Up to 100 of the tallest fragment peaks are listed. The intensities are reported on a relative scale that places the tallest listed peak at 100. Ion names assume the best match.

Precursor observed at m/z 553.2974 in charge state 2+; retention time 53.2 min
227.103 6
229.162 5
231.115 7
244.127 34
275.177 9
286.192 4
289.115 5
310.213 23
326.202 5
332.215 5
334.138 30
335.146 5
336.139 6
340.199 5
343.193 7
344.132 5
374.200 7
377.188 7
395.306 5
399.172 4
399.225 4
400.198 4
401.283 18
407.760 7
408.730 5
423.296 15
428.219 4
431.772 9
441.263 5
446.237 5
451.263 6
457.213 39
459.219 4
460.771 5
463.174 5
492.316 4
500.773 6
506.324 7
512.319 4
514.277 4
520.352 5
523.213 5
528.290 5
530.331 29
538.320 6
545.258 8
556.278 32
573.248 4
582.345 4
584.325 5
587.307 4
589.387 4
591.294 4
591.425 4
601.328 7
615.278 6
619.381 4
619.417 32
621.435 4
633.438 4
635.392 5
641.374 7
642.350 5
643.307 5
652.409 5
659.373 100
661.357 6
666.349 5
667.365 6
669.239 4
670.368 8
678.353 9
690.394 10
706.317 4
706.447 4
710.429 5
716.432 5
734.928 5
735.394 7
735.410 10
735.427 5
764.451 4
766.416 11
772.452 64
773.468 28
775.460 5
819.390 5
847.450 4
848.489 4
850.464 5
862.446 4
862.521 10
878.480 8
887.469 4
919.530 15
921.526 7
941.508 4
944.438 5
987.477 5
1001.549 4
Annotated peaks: 401.283 is y3 +LLR | 530.331 is y4 +E | 659.373 is y5 +E | 772.452 is y6 +I | 919.530 is y7 +F | 334.138 is b3 +DAF | 512.319 is y4-H2O | 641.374 is y5-H2O | 642.350 is y5-NH3 | 451.263 is y7-H2O²⁺
Putative peptide: DAFIEELLR - very high, 99%
Mods: none
Calculated monoisotopic mass: 1104.5815 Da
Mass error: -1.2 ppm
Measured neutral mass: 1104.580 Da

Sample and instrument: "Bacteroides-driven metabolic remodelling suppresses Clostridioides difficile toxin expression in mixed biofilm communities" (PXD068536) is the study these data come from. The sample originates from Phocaeicola dorei CL02T00C15. The proteins had been digested by trypsin. Instrument = timsTOF Pro.